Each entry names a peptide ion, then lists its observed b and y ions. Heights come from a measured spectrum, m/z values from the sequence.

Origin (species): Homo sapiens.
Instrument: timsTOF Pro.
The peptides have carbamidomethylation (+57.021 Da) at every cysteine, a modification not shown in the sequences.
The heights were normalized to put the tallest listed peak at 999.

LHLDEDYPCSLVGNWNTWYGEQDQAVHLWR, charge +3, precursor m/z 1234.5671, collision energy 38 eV
361.1983 405 y2
474.2823 507 y3
479.2613 145 b4
710.4097 159 y5
723.3308 767 b6
886.3941 319 b7
909.5054 348 y7
1024.5323 521 y8
1236.5958 999 y20++
1339.5845 348 b22++
1547.6987 680 y25++
1612.2200 188 y26++
1669.7334 304 y27++

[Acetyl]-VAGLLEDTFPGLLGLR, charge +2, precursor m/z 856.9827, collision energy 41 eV
383.2289 758 b4
496.3130 262 b5
625.3555 999 b6
740.3825 351 b7
1088.6099 76 y10
1217.6525 145 y11
1330.7366 145 y12

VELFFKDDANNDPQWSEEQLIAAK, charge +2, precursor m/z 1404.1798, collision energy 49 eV
289.1870 937 y3
515.3552 999 y5
636.3392 958 b5
764.4341 500 b6
772.4564 437 y7
879.4611 208 b7
994.4880 500 b8
1174.6102 208 y10
1399.7216 603 y12
1408.6379 250 b12

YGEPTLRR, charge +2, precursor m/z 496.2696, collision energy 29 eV
221.0921 638 b2
331.2201 313 y2
350.1347 590 b3
444.3041 879 y3
545.3518 999 y4
548.2351 265 b5
642.4045 842 y5
771.4471 313 y6
817.4203 144 b7
828.4686 253 y7

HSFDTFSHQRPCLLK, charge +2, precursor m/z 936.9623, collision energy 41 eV
225.0982 999 b2
260.1969 680 y2
487.1936 492 b4
630.3643 362 y5
735.3097 405 b6
786.4655 405 y6
914.5240 319 y7
959.4006 434 b8
1087.4592 174 b9
1138.6150 391 y9
1243.5603 405 b10
1648.8264 159 y13

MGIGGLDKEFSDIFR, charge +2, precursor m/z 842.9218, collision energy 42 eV
302.1533 644 b3
322.1874 93 y2
359.1747 252 b4
416.1962 504 b5
435.2714 495 y3
529.2803 290 b6
550.2984 598 y4
637.3304 999 y5
644.3073 747 b7
772.4022 205 b8
784.3988 803 y6
901.4448 383 b9
913.4414 672 y7
1041.5364 252 y8
1048.5132 458 b10
1156.5634 486 y9
1250.5721 504 b12
1269.6473 93 y10
1326.6688 476 y11
1383.6903 271 y12

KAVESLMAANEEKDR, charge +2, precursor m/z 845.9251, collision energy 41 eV
290.1459 999 y2
418.2408 549 y3
428.2504 659 b4
515.2824 529 b5
547.2834 390 y4
628.3665 769 b6
676.3260 370 y5
759.4069 579 b7
790.3690 679 y6
830.4440 300 b8
861.4061 500 y7
932.4432 779 y8
1063.4836 819 y9
1176.5677 420 y10
1263.5997 220 y11
1392.6423 110 y12
1516.7312 390 b14
1562.7479 100 y14

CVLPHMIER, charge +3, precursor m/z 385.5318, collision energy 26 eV
343.1761 581 y5++
417.2456 999 y3
548.2861 545 y4
685.3450 690 y5
782.3978 400 y6